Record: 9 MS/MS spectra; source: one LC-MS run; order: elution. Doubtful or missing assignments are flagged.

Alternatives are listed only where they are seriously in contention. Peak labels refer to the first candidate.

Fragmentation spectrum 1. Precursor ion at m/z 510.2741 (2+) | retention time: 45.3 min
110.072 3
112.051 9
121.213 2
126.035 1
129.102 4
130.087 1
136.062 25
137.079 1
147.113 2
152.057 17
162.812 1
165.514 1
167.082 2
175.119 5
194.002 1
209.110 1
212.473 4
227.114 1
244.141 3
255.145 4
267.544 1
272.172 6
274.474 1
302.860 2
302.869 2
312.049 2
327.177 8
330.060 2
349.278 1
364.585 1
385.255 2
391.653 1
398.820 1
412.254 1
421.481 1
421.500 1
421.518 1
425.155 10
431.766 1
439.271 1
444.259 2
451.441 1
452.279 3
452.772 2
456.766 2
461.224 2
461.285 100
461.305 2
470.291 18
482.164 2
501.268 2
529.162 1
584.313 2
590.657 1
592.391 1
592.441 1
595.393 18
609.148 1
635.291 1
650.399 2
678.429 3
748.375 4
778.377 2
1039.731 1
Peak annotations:
- 175.119: y1
- 227.114: b2-17
- 244.141: b2
- 255.145: y2-17
- 272.172: y2
- 327.177: b3-98
- 385.255: y3
- 425.155: b3
- 461.285: precursor-98^2
- 501.268: precursor-18^2
- 595.393: y5
- 635.291: b5
- 650.399: b6-98
- 678.429: y6-98
- 748.375: b6
Possible identities:
1. SRT(+79.97)PLLPR - 99%
Modified residues: phosphorylation on T3
Elemental formula: C41H75N14O14P
Monoisotopic mass: 1018.5325 Da
Matched intensity: 54%
Bond coverage: 5 of 7
Neutral mass: 1018.534 Da

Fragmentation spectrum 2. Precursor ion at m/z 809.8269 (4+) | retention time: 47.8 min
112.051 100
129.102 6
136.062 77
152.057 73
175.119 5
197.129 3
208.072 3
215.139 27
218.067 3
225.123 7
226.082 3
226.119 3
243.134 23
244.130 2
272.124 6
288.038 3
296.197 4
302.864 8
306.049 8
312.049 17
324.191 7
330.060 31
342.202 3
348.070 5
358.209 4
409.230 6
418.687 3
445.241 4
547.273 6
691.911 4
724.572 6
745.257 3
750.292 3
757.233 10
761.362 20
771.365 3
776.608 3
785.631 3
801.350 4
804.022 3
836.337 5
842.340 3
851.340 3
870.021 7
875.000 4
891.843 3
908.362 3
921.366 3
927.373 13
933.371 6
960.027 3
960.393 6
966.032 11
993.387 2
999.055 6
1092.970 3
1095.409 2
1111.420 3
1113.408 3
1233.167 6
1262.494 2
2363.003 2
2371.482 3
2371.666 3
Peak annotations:
- 175.119: y1
- 215.139: a2
- 225.123: b2-18
- 243.134: b2
- 324.191: b3-18
- 342.202: b3
- 409.230: y3
- 750.292: y6
- 851.340: y7
- 891.843: y16^2
- 1095.409: y9
Possible identities:
1. ELVGDTGSQEGDHEPSGSETEEDTSSS(+79.97)PHR - 65%
2. ELVGDTGSQEGDHEPSGSETEEDTSS(+79.97)SPHR - 10%
3. ELVGDTGSQEGDHEPSGSETEEDTS(+79.97)SSPHR - 10%
These differ only in where the modification sits.
Neutral mass: 3235.278 Da

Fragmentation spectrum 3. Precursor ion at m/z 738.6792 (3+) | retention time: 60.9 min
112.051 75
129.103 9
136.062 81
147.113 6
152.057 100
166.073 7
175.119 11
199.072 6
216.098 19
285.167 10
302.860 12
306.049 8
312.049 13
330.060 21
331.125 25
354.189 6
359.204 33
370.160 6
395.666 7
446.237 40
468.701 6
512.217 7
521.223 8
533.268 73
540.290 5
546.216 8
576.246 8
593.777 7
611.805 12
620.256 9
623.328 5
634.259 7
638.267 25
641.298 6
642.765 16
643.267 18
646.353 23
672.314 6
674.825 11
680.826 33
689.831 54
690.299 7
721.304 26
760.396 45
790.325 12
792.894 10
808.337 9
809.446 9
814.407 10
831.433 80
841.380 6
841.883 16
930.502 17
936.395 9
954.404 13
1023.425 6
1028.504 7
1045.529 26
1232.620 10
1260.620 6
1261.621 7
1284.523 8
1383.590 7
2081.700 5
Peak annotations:
- 175.119: y1
- 216.098: internal-SQ
- 285.167: b2
- 331.125: internal-SQD
- 354.189: b3-98
- 359.204: y3
- 370.160: b6^2
- 446.237: y4
- 468.701: b8-18^2
- 512.217: b9-18^2
- 521.223: b9^2
- 533.268: y5
- 540.290: b5-98
- 576.246: b10-18^2
- 593.777: b11-98^2
- 620.256: b5-18
- 638.267: b5
- 642.765: b11^2
- 643.267: b11^2 13C
- 646.353: y6
- 721.304: b6-18
- 760.396: y7
- 808.337: b7-18
- 814.407: y8-17
- 831.433: y8
- 841.380: b15^2
- 930.502: y9
- 936.395: b8-18
- 954.404: b8
- 1023.425: b9-18
- 1028.504: y10-17
- 1045.529: y10
- 1260.620: y12
- 1261.621: y12 13C
- 1284.523: b11
- 1383.590: b12
Possible identities:
1. RQS(+79.97)SVTSQSQDVANLSSPSR - 85%
2. RQSS(+79.97)VTSQSQDVANLSSPSR - 15%
These differ only in where the modification sits.
Modified residues: phosphorylation on S3
Elemental formula: C84H145N30O38P
Monoisotopic mass: 2213.0074 Da
Matched intensity: 53%
Bond coverage: 14 of 19
Neutral mass: 2213.016 Da

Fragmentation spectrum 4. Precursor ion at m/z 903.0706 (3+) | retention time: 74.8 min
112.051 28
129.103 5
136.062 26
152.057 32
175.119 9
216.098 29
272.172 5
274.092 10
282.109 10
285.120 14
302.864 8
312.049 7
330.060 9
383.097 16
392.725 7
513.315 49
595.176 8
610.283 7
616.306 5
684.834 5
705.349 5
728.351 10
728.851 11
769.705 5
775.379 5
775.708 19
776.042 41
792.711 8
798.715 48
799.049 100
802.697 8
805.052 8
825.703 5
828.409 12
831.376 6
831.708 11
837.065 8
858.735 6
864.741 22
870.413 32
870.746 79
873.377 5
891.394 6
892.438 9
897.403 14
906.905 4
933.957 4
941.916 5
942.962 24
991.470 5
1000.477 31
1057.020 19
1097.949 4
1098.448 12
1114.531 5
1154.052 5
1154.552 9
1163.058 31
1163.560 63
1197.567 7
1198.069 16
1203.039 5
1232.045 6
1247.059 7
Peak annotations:
- 175.119: y1
- 216.098: b2
- 285.120: b3-98
- 383.097: b3
- 392.725: y6^2
- 513.315: y4
- 595.176: b5
- 610.283: b6-98
- 616.306: y11^2
- 684.834: y12^2
- 728.351: y13^2
- 728.851: y13^2 13C
- 775.708: y21^3
- 776.042: y21^3 13C
- 828.409: y15^2
- 831.376: y22^3
- 831.708: y22^3 13C
- 870.413: precursor-98^3
- 870.746: precursor-98^3 13C
- 892.438: y16^2
- 897.403: precursor-17^3
- 933.957: y17-18^2
- 942.962: y17^2
- 991.470: y18-18^2
- 1000.477: y18^2
- 1057.020: y19^2
- 1097.949: b20^2
- 1114.531: y20^2
- 1154.052: y21-18^2
- 1154.552: y21-18^2 13C
- 1163.058: y21^2
- 1163.560: y21^2 13C
- 1197.567: y22-98^2
- 1198.069: y22-98^2 13C
Possible identities:
1. TNS(+79.97)PDLDTQSLSHSSGTDRDPLQR - 99%
Modified residues: phosphorylation on S3
Elemental formula: C105H172N35O47P
Monoisotopic mass: 2706.1882 Da
Matched intensity: 59%
Bond coverage: 14 of 23
Neutral mass: 2706.190 Da

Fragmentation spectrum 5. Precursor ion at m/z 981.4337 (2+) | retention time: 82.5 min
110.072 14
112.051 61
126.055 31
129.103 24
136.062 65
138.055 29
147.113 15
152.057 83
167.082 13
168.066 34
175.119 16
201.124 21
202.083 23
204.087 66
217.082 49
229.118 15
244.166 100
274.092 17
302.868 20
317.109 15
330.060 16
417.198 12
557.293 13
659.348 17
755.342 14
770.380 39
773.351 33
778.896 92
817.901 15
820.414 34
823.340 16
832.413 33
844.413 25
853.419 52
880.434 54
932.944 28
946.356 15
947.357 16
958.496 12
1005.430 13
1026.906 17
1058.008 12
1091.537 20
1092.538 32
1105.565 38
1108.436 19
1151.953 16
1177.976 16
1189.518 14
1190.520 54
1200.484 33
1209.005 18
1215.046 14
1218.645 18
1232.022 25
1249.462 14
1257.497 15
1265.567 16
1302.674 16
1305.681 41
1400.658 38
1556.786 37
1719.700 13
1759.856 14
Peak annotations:
- 129.103: y1-18
- 147.113: y1
- 244.166: y2
- 557.293: y5
- 755.342: b8-18
- 773.351: b8
- 1005.430: y9
- 1091.537: y11-98
- 1189.518: y11
Possible identities:
1. M(+15.99)GPSSSPIPSPSPS(+79.97)PTDPK - 70%
2. M(+15.99)GPSSSPIPSPS(+79.97)PSPTDPK - 15%
These differ only in where the modification sits.
Neutral mass: 1960.853 Da

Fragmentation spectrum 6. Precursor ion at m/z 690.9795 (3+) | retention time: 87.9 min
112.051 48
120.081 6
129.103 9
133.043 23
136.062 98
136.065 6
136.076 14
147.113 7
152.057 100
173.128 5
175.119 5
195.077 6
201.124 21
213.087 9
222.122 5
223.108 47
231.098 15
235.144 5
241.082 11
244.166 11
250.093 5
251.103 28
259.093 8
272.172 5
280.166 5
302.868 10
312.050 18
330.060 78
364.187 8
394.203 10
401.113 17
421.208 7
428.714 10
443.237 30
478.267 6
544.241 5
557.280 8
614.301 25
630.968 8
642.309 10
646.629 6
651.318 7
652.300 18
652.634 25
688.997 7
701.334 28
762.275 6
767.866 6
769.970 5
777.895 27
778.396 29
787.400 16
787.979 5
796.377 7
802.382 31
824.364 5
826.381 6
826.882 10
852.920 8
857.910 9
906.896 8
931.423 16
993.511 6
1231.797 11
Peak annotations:
- 136.076: Imm-Y
- 175.119: y1
- 222.122: y4^2
- 223.108: a2
- 251.103: b2
- 364.187: b3
- 421.208: b4
- 443.237: y4
- 557.280: y5
- 614.301: y6
- 701.334: y7
- 802.382: y8
- 931.423: y9
Possible identities:
1. SYLGPGSTS(+79.97)PLETSGNPNGR - 75%
2. SYLGPGST(+79.97)SPLETSGNPNGR - 10%
3. SYLGPGS(+79.97)TSPLETSGNPNGR - 10%
These differ only in where the modification sits.
Neutral mass: 2069.917 Da

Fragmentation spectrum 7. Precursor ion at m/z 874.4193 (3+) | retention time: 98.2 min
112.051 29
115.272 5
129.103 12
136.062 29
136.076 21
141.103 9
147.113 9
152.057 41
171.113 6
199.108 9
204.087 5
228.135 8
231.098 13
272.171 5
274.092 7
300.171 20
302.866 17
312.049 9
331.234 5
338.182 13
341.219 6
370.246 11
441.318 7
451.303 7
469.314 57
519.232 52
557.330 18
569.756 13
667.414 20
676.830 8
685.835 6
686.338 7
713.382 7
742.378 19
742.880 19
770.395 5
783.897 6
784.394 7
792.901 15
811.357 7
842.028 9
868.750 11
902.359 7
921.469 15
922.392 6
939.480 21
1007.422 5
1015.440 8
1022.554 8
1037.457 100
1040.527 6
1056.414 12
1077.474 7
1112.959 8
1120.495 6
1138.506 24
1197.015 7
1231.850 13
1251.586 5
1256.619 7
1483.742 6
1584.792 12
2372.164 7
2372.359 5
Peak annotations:
- 129.103: y1-18
- 147.113: y1
- 171.113: internal-PT-28
- 199.108: internal-PT
- 228.135: internal-QV
- 331.234: y3
- 341.219: internal-LQV
- 370.246: b3
- 441.318: a4
- 451.303: b4-18
- 469.314: b4
- 519.232: y9^2
- 557.330: y5
- 569.756: y10^2
- 667.414: b6
- 676.830: b12-18^2
- 685.835: b12^2
- 686.338: b12^2 13C
- 713.382: y7-98
- 742.378: b13^2
- 742.880: b13^2 13C
- 783.897: b14-18^2
- 784.394: b14-17^2
- 792.901: b14^2
- 811.357: y7
- 868.750: precursor-17^3
- 922.392: y8-18
- 939.480: y9-98
- 1022.554: b9
- 1037.457: y9
- 1040.527: y10-98
- 1120.495: y10-18
- 1138.506: y10
- 1251.586: y11
- 1256.619: b11
- 1483.742: b13
- 1584.792: b14
Possible identities:
1. KLQVPTPEEM(+15.99)SNLTPESS(+79.97)PELAK - 80%
2. KLQVPTPEEM(+15.99)SNLTPES(+79.97)SPELAK - 20%
These differ only in where the modification sits.
Neutral mass: 2620.236 Da

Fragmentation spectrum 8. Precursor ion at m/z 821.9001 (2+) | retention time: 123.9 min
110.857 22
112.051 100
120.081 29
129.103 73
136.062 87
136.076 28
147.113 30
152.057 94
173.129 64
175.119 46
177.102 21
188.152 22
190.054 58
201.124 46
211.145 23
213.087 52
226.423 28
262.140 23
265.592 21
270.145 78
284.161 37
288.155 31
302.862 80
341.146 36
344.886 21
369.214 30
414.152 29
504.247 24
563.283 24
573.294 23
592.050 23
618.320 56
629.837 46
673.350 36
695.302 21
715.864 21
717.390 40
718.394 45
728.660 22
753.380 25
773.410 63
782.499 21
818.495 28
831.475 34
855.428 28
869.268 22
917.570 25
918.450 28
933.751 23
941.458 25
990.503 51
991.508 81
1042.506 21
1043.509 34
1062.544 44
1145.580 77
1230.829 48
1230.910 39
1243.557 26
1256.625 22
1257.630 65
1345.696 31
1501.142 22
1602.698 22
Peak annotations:
- 173.129: a2
- 175.119: y1
- 201.124: b2
- 270.145: b3-18
- 288.155: b3
- 618.320: y5
- 717.390: y6
- 990.503: y8
Possible identities:
1. VTSLT(+79.97)AC(+57.02)LVDQSLR - 85%
2. VTS(+79.97)LTAC(+57.02)LVDQSLR - 10%
These differ only in where the modification sits.
Modified residues: phosphorylation on T5 and carbamidomethylation on C7
Elemental formula: C65H116N19O26PS
Monoisotopic mass: 1641.7797 Da
Matched intensity: 17%
Bond coverage: 6 of 13
Neutral mass: 1641.786 Da

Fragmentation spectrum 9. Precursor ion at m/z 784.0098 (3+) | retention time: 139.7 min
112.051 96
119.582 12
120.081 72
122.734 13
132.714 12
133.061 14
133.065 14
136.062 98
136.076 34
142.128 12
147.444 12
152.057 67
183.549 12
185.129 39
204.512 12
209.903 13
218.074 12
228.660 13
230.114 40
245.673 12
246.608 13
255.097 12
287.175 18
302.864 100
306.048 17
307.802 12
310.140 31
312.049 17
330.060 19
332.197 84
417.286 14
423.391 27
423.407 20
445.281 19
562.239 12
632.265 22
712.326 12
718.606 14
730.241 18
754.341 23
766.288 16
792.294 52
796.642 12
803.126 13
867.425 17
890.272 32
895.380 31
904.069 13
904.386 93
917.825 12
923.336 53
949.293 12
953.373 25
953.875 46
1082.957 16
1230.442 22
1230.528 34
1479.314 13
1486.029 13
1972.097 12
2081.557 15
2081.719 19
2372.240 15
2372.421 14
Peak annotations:
- 120.081: Imm-F
- 136.076: Imm-Y
- 185.129: b2
- 310.140: internal-PPD
- 332.197: b3
- 417.286: a4
- 445.281: b4
- 632.265: y6-98
- 730.241: y6
- 792.294: y7-98
- 890.272: y7
- 904.386: y16-98^2
- 923.336: y8-98
- 953.373: y16^2
- 953.875: y16^2 13C
Possible identities:
1. LAFLPPDPTYTLMC(+57.02)DES(+79.97)GSR - 65%
2. LAFLPPDPTYTLMC(+57.02)DESGS(+79.97)R - 25%
These differ only in where the modification sits.
Neutral mass: 2349.008 Da

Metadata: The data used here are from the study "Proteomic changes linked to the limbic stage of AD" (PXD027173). The biological material was derived from Homo sapiens. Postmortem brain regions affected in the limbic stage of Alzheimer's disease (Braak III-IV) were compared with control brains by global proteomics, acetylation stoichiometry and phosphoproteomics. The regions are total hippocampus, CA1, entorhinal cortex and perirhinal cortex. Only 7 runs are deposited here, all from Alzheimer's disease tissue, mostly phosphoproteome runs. Cryostat sections lysed in SDS/DTT, alkylated, ethanol precipitated; lysines chemically acetylated with NAS-d3 for global/acetylome, or Fe(III)-IMAC phosphopeptide enrichment; tryptic digestion; nanoLC C18 on Q Exactive HF-X, top20 or top15 DDA. The sample: material: brain tissue, entorhinal cortex; clinical group: Alzheimer's disease (Braak stage III-IV); extract: Fe(III)-IMAC phosphopeptide enrichment. enzyme=trypsin. How were the ions fragmented? By HCD.